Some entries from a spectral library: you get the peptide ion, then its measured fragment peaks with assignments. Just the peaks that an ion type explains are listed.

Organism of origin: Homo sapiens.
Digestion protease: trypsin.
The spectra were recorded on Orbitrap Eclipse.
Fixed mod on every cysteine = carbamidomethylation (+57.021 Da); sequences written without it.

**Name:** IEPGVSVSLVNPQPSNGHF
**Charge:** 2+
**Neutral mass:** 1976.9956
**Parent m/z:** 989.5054
m/z  rel_int  annotation
883.406  100  y8
658.296  99  y6
997.448  62  y9
868.443  60  y17++
1296.632  59  y12
1482.733  42  y14
1096.519  40  y10
254.149  34  int. PGV
1209.604  25  y11
323.171  25  int. PQP
155.080  24  int. PG
1395.702  15  y13
243.134  14  b2
440.250  12  int. PGVSV
303.144  11  y2
Confidence: 0.99